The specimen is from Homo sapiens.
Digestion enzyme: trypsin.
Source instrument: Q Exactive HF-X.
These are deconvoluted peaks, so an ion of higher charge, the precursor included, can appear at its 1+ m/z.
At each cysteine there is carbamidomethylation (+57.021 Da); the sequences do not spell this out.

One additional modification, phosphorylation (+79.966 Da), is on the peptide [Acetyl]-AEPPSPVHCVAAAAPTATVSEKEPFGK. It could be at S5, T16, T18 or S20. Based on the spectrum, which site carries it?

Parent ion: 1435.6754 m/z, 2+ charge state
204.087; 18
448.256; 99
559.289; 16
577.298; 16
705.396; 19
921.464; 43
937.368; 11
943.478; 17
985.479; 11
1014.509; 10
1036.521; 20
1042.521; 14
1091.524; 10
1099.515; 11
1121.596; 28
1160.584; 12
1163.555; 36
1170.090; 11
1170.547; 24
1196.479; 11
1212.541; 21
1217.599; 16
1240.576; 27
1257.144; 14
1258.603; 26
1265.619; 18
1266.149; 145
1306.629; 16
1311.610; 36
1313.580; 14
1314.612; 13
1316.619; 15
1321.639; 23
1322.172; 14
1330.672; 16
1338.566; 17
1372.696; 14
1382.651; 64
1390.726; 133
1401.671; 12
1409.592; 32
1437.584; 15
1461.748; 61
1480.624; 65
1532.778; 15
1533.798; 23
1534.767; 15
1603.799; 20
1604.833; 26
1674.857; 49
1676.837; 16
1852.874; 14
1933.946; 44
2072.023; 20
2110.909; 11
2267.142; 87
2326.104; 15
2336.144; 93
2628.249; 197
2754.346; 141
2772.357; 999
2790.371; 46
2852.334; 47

On the basis of y13 at 1390.726, b14 at 1480.624 and y22 at 2267.142, the site that fits is S5, not T16. Putting the modification on S5 matches y13 at 1390.726, b14 at 1480.624 and y22 at 2267.142; putting it on T18 does not. When tested against y13 at 1390.726, b14 at 1480.624 and y22 at 2267.142, the placement at S5 holds and the placement at S20 does not. Modified at S5: [Acetyl]-AEPPS[Phospho]PVHCVAAAAPTATVSEKEPFGK.

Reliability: 99%
Labelled peaks: y4 448.256 | y5-H2O 559.289 | y5 577.298 | y6 705.396 | y8 921.464 | b8 937.368 | y10 1121.596 | b10 1196.479 | y23++ 1217.599 | b12-H3PO4 1240.576 | y25-H3PO4++ 1265.619 | b13-H3PO4 1311.610 | y25++ 1314.612 | b12 1338.566 | y13-H2O 1372.696 | b14-H3PO4 1382.651 | y13 1390.726 | b13 1409.592 | y14 1461.748 | b14 1480.624 | y15 1532.778 | y17 1674.857 | y19 1933.946 | y22 2267.142 | y23-H3PO4 2336.144 | y25 2628.249